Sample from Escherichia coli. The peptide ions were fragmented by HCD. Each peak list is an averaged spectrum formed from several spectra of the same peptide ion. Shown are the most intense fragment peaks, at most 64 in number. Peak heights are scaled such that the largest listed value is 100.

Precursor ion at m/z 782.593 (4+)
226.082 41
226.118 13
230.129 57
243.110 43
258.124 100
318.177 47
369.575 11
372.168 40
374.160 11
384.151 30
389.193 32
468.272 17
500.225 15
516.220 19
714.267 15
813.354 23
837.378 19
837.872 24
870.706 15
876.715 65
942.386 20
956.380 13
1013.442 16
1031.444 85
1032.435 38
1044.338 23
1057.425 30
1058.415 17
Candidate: AWNQPGNN[+0.9840]GQDRDPWGSSKPGGNSEGN[+0.9840]GNK (about even, 45%); alternatively AWNQPGN[+0.9840]NGQDRDPWGSSKPGGNSEGN[+0.9840]GNK (less likely, 10%)
The doubt is over which residue is modified.
Fragment annotation under the best match:
226.082 41 ?
226.118 13 int QP
230.129 57 a2
243.110 43 int NQ
258.124 100 b2
318.177 47 y3
369.575 11 ?
372.168 40 b3
374.160 11 ?
384.151 30 int PGNN[+0.9840]
389.193 32 ?
468.272 17 ?
500.225 15 b4
516.220 19 y11^2
714.267 15 ?
813.354 23 ?
837.378 19 y17^2
837.872 24 y17^2 iso1
870.706 15 ?
876.715 65 y26^3
942.386 20 ?
956.380 13 ?
1013.442 16 ?
1031.444 85 y11
1032.435 38 y11 iso1
1044.338 23 ?
1057.425 30 ?
1058.415 17 ?